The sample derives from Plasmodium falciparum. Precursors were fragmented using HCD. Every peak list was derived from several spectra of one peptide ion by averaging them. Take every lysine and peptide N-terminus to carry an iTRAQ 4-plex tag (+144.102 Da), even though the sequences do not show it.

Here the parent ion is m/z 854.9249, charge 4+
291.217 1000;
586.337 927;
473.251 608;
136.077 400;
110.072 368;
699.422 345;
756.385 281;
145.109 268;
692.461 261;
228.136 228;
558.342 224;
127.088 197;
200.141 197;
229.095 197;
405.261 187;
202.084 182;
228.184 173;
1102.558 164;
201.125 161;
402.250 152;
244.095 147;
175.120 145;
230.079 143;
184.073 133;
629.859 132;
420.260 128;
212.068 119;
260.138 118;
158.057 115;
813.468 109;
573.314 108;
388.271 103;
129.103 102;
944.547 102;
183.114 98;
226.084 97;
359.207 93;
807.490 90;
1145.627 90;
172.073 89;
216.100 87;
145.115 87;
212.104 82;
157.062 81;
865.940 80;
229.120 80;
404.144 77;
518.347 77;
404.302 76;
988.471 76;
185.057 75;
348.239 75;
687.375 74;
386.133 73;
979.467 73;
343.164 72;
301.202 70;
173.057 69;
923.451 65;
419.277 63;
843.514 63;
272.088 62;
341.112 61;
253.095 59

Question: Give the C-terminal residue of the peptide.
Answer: The residue is lysine (K).

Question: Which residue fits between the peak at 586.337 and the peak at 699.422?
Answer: The gap comes to 113.085. The residue that fits is leucine or isoleucine (L/I), residue mass 113.084.

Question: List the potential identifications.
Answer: DVNLINSSDINLEDNNEDISNHDKEK
Estimated confidence: confident, 99%
Close rivals: none

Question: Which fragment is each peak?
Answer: 110.072 immonium H, 145.109 tag ion, 183.114 int IS-H2O, 184.073 int NS-H2O, 200.141 int NL-CO, 201.125 int IS, 202.084 int NS, 216.100 int NE-CO, 226.084 int NE-H2O, 228.136 int NL, 229.095 int NN, 229.120 int DI, 230.079 int DN, 244.095 int NE, 253.095 int HD, 260.138 b1, 291.217 y1, 343.164 int DIN, 359.207 b2, 402.250 y2-H2O, 404.144 int NSSD, 420.260 y2, 473.251 b3, 558.342 a4, 573.314 y7++, 586.337 b4, 629.859 y8++, 687.375 y9++, 692.461 y3, 699.422 b5, 807.490 y4, 813.468 b6, 865.940 y12++, 923.451 y13++, 944.547 y5, 979.467 y14-NH3++, 1102.558 b9, 1145.627 y7

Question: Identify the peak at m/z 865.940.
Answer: At m/z 865.940: y12++, corresponding to the last 12 residues (NNEDISNHDKEK), charge 2+.

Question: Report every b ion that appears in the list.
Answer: b1, b2, b3, b4, b5, b6 and b9.

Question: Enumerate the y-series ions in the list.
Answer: y1, y2, y3, y4, y5, y7, y8, y9, y12 and y13.